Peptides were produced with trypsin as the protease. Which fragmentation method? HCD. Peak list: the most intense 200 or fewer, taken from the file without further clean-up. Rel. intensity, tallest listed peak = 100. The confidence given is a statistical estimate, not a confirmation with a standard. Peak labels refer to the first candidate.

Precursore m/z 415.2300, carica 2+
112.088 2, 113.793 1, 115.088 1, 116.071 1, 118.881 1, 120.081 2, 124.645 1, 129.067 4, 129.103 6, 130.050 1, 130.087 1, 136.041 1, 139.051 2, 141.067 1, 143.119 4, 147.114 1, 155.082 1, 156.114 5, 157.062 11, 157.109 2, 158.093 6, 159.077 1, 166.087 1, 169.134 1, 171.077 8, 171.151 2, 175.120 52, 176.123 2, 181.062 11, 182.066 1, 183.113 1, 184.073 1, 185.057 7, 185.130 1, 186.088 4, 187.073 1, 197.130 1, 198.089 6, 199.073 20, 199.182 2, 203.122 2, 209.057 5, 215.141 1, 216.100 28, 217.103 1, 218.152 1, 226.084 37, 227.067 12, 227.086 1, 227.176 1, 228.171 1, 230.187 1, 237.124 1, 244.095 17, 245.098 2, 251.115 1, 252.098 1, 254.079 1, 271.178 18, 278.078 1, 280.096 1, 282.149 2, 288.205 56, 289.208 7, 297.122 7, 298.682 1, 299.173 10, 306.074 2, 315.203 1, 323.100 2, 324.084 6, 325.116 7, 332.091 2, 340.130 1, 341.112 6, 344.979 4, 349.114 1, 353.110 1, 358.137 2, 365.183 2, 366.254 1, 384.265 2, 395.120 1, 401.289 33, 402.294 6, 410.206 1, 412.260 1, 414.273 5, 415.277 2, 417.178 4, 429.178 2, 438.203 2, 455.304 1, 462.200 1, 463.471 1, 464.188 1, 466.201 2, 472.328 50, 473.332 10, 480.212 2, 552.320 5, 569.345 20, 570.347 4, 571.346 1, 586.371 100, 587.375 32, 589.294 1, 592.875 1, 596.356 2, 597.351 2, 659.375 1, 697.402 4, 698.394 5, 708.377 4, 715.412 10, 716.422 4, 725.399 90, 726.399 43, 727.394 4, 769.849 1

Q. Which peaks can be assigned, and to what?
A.
| m/z | ion |
|---|---|
| 175.120 | y1 +R |
| 288.205 | y2 +L |
| 401.289 | y3 +L |
| 472.328 | y4 +A |
| 586.371 | y5 +N |
| 715.412 | y6 +E |
| 244.095 | b2 +NE |
| 358.137 | b3 +N |
| 429.178 | b4 +A |
| 157.109 | y1-18 |
| 158.093 | y1-17 |
| 271.178 | y2-17 |
| 384.265 | y3-17 |
| 455.304 | y4-17 |
| 569.345 | y5-17 |
| 697.402 | y6-18 |
| 698.394 | y6-17 |
| 226.084 | b2-18 |
| 227.067 | b2-17 |
| 340.130 | b3-18 |
| 341.112 | b3-17 |
| 216.100 | a2 |
| 185.130 | int(AL) |
| 186.088 | int(NA) |
| 199.182 | int(LL-28) |
| 227.176 | int(LL) |
| 299.173 | int(NAL) |
| 412.260 | int(NALL) |
| 112.088 | immonium R-17 |
| 176.123 | y1 iso1 |
| 217.103 | a2 iso1 |
| 227.086 | b2-18 iso1 |
| 245.098 | b2 iso1 |
| 289.208 | y2 iso1 |
| 402.294 | y3 iso1 |
| 473.332 | y4 iso1 |
| 570.347 | y5-17 iso1 |
| 571.346 | y5-17 iso2 |
| 587.375 | y5 iso1 |
| 716.422 | y6 iso1 |

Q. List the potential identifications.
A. NENALLR, very strong, 99%

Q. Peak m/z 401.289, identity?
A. The peak at m/z 401.289 comes from y3, that is, the last 3 residues (LLR), charge 1+.

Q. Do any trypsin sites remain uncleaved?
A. No, none.

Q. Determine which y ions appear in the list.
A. y1, y2, y3, y4, y5 and y6.